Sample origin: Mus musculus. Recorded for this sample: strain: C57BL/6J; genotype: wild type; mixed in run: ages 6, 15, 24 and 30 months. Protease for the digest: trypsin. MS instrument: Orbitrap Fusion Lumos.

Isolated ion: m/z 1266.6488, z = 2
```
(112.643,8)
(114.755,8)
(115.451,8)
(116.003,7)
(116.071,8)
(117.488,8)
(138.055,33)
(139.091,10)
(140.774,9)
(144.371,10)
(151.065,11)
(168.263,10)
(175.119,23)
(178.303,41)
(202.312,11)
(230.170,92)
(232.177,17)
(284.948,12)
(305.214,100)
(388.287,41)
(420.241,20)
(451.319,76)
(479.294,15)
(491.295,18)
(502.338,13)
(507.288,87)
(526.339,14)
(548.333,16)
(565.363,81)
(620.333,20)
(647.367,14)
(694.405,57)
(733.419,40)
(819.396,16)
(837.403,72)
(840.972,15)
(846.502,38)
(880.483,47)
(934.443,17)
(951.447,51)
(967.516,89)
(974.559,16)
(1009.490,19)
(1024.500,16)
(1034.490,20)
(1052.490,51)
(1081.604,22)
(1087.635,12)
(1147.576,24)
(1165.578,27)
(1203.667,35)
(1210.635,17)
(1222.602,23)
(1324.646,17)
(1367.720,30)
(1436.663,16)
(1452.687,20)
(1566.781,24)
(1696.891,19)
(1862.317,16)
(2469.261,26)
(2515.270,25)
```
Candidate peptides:
* (tmtpro)-W(ox)NTDNTLGTEISWENK(tmtpro) (prob. 70%)
Observed mass: 2531.283 Da
Fragment annotation:
```
(112.643,8) ?
(114.755,8) ?
(115.451,8) ?
(116.003,7) ?
(116.071,8) ?
(117.488,8) ?
(138.055,33) ?
(139.091,10) ?
(140.774,9) ?
(144.371,10) ?
(151.065,11) ?
(168.263,10) ?
(175.119,23) ?
(178.303,41) ?
(202.312,11) ?
(230.170,92) ?
(232.177,17) ?
(284.948,12) ?
(305.214,100) intact tag
(388.287,41) ?
(420.241,20) ?
(451.319,76) y1
(479.294,15) a1
(491.295,18) ?
(502.338,13) ?
(507.288,87) b1
(526.339,14) ?
(548.333,16) y2-NH3
(565.363,81) y2
(620.333,20) ?
(647.367,14) ?
(694.405,57) y3
(733.419,40) ?
(819.396,16) b4-H2O
(837.403,72) b4
(840.972,15) ?
(846.502,38) ?
(880.483,47) y4
(934.443,17) ?
(951.447,51) b5
(967.516,89) y5
(974.559,16) ?
(1009.490,19) ?
(1024.500,16) a6
(1034.490,20) b6-H2O
(1052.490,51) b6
(1081.604,22) ?
(1087.635,12) ?
(1147.576,24) b7-H2O
(1165.578,27) b7
(1203.667,35) ?
(1210.635,17) ?
(1222.602,23) b8
(1324.646,17) ?
(1367.720,30) y9
(1436.663,16) ?
(1452.687,20) b10
(1566.781,24) ?
(1696.891,19) ?
(1862.317,16) ?
(2469.261,26) ?
(2515.270,25) ?
```